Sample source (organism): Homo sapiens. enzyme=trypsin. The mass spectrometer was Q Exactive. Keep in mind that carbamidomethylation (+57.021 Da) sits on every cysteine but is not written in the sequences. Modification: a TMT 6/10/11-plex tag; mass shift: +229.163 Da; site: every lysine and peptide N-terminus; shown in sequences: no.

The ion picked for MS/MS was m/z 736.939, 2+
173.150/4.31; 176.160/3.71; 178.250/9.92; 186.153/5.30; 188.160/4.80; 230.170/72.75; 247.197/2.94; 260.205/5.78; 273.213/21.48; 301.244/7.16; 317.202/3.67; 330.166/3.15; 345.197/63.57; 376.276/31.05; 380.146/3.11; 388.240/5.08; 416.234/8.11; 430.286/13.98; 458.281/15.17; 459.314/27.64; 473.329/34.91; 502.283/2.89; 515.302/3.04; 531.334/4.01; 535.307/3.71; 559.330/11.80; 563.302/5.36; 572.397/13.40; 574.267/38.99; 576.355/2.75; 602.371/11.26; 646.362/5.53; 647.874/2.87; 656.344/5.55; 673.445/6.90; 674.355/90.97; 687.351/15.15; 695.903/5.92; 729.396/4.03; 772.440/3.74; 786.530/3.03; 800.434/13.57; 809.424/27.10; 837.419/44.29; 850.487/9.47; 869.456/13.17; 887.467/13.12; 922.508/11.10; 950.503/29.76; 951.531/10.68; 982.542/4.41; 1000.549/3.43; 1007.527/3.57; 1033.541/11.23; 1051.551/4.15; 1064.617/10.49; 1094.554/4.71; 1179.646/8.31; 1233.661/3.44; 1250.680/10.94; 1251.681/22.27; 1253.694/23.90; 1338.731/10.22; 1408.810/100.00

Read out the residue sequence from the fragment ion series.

The precursor ion (m/z 736.939, charge 2+) has a neutral mass of 1471.863 Da.

Here is the y series, read from the C-terminus and starting from water plus a proton (19.018):
y1 376.276: +357.258 = K(+229.16)
y2 473.329: +97.053 = P
y4 673.445: +200.116 = a gap that fits L/I + S, or T + V (order open)
y5 786.530: +113.085 = L/I
Step from the last y ion to MH+: 686.34 = a stretch of undetermined residues

b series (read from the N-terminus; start 1.007, a proton):
b1 345.197: +344.190 = D with the terminal +229.16
b3 574.267: +229.070 = a gap that fits D + N (order open)
b4 687.351: +113.084 = L/I
b5 800.434: +113.083 = L/I
b6 887.467: +87.033 = S
b7 1000.549: +113.082 = L/I
Beyond the last b ion, up to the whole peptide (MH+, less water): 454.31 = a gap that fits K(+229.16) + P (order open)

These singly charged ions give only part of the sequence: D[229.070 Da]LLSLPK. Mass does not tell L from I, so L stands for either.

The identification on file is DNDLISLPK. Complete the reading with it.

Gap 229.070 -> ND (229.070)
Whole peptide: calculated 1471.865 Da, measured 1471.863.

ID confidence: 0.99
Fragment assignments: 230.170 cleaved tag, 345.197 b1, 574.267 b3, 473.329 y2, 376.276 y1, 687.351 b4, 800.434 b5, 869.456 b6-H2O, 887.467 b6, 673.445 y4, 982.542 b7-H2O, 772.440 a5, 317.202 a1, 1000.549 b7, 786.530 y5